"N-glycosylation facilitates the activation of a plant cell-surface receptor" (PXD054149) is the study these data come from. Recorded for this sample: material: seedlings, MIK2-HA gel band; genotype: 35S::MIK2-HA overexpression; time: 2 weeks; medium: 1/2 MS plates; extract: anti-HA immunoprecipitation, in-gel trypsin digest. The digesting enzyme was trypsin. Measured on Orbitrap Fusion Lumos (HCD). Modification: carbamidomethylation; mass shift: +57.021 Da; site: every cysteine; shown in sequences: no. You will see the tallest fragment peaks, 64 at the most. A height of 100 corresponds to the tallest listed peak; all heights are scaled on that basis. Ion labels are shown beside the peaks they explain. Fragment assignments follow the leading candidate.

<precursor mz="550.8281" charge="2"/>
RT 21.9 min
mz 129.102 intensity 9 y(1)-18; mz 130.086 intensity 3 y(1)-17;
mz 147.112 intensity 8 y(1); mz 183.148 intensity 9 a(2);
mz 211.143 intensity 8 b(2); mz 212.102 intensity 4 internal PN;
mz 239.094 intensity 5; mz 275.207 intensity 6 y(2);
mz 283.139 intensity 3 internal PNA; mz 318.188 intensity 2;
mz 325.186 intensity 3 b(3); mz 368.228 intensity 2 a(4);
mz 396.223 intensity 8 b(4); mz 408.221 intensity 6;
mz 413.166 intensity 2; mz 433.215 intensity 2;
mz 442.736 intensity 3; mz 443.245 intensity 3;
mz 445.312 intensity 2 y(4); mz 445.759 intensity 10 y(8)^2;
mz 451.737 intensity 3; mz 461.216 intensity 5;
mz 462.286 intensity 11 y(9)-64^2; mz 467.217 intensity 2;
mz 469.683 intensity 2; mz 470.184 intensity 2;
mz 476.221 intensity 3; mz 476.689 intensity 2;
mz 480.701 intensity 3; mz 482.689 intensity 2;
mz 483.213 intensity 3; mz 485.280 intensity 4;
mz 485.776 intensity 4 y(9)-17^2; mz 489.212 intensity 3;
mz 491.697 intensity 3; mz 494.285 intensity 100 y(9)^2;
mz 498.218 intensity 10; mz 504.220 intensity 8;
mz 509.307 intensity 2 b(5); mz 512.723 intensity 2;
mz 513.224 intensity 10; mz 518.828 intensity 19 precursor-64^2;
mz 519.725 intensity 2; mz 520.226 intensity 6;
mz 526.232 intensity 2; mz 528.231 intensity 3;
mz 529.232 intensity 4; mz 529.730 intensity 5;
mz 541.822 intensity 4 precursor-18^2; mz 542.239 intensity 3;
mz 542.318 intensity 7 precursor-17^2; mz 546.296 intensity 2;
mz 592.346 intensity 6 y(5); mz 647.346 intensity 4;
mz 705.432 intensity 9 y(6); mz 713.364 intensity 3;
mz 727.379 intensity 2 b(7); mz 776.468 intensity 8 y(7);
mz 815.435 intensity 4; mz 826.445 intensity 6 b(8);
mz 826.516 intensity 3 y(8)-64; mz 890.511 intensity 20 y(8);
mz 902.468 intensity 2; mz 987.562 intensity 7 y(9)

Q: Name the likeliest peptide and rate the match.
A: LPNAIM[Oxidation]AVKK - near certain, 99%